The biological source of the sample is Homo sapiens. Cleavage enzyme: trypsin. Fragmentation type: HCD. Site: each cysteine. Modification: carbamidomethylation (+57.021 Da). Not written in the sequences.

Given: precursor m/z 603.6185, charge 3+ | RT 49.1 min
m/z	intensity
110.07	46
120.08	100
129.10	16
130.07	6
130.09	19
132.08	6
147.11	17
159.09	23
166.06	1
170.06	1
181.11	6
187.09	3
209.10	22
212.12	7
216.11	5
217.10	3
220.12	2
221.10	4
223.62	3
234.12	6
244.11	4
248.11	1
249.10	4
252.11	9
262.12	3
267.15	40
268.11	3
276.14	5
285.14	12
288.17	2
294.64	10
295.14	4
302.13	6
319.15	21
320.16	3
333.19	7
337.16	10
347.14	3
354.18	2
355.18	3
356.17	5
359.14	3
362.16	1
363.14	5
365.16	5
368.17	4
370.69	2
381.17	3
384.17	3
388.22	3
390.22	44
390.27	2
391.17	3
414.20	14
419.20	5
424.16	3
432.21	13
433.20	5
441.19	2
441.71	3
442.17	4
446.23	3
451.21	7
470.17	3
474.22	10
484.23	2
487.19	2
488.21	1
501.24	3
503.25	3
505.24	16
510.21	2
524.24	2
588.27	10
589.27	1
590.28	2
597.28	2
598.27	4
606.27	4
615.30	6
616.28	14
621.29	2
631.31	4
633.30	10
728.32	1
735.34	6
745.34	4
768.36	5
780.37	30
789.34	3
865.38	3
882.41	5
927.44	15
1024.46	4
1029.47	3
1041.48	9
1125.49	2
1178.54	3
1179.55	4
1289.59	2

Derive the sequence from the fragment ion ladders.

The precursor ion at m/z 603.6185 carries charge 3+, so its neutral mass is 1807.834 Da.

y-ion ladder, read starting at the C-terminus, from H2O plus a proton (19.018):
y1 147.11: +128.09 = K
y2 333.19: +186.08 = W
y3 390.22: +57.03 = G
y4 505.24: +115.02 = D
y5 633.30: +128.06 = Q
y6 780.37: +147.07 = F
y7 927.44: +147.07 = F
y8 1041.48: +114.04 = N
y9 1178.54: +137.06 = H
From the end of the y ladder to the whole peptide (MH+): 630.30 = a stretch that the mass alone does not identify

b series, reading in from the N-terminus, initial value a proton (1.007):
b2 295.14: +294.13 = possibly F + F
b3 432.21: +137.07 = H
b4 503.25: +71.04 = A
b5 631.31: +128.06 = Q
b6 768.36: +137.05 = H
b7 882.41: +114.05 = N
b8 1029.47: +147.06 = F

Reading, N- to C-terminus: <294.13>HAQHNFFQDGWK (unresolved stretches are given as masses).

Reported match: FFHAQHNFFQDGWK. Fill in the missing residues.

294.13 Da is FF, whose residues add up to 294.137.
Whole peptide: calculated 1807.822 Da, measured 1807.834.

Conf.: secure
What each peak is: 110.07 (immonium H); 120.08 (immonium F); 129.10 (y1-H2O+); 130.09 (y1-NH3+); 147.11 (y1+); 159.09 (immonium W); 181.11 (int. HA-CO); 209.10 (int. HA); 216.11 (int. GW-CO); 234.12 (int. NF-CO); 244.11 (int. GW); 252.11 (int. HN); 262.12 (int. NF); 267.15 (a2+); 276.14 (int. FQ); 285.14 (int. FH); 295.14 (b2+); 333.19 (y2+); 337.16 (int. HAQ); 356.17 (int. FHA); 359.14 (int. DGW); 390.22 (y3+); 391.17 (int. FQD); 414.20 (b3-H2O+); 432.21 (b3+); 441.71 (b7++); 451.21 (int. AQHN); 474.22 (int. HAQH); 484.23 (int. FHAQ); 487.19 (int. QDGW); 503.25 (b4+); 505.24 (y4+); 615.30 (y5-H2O+); 616.28 (y5-NH3+); 631.31 (b5+); 633.30 (y5+); 768.36 (b6+); 780.37 (y6+); 865.38 (b7-NH3+); 882.41 (b7+); 927.44 (y7+); 1024.46 (y8-NH3+); 1029.47 (b8+); 1041.48 (y8+); 1178.54 (y9+); 1179.55 (y9+ iso1); 1289.59 (y10-NH3+)